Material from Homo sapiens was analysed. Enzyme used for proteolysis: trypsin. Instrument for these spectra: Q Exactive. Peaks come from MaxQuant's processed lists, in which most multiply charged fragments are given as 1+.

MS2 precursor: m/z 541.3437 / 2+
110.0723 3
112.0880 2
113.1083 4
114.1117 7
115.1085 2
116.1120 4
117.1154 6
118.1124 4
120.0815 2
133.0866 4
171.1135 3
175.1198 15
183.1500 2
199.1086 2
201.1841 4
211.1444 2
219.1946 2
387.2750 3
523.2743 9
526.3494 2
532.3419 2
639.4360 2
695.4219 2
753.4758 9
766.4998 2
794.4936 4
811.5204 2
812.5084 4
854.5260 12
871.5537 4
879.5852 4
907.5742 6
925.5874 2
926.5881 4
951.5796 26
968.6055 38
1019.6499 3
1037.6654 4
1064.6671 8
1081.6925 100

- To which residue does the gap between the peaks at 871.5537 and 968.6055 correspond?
  The residue matching the gap of 97.0518 is proline (P), residue mass 97.0528.

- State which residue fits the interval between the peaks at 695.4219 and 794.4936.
  The observed gap, 99.0717, agrees with the residue mass of valine (V), 99.0684.

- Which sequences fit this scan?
  IPTNLRVLR
How sure: very high

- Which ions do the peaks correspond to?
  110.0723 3 ?
112.0880 2 imm R-NH3
113.1083 4 ?
114.1117 7 ?
115.1085 2 ?
116.1120 4 ?
117.1154 6 ?
118.1124 4 ?
120.0815 2 ?
133.0866 4 ?
171.1135 3 int PT-CO
175.1198 15 y1
183.1500 2 a2
199.1086 2 int PT
201.1841 4 ?
211.1444 2 b2
219.1946 2 ?
387.2750 3 y3
523.2743 9 ?
526.3494 2 y4-NH3
532.3419 2 parent-H2O^2
639.4360 2 y5-NH3
695.4219 2 b6
753.4758 9 y6-NH3
766.4998 2 a7
794.4936 4 b7
811.5204 2 ?
812.5084 4 ?
854.5260 12 y7-NH3
871.5537 4 y7
879.5852 4 a8
907.5742 6 b8
925.5874 2 ?
926.5881 4 ?
951.5796 26 y8-NH3
968.6055 38 y8
1019.6499 3 ?
1037.6654 4 ?
1064.6671 8 ?
1081.6925 100 parent

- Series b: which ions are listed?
  b2, b6, b7 and b8.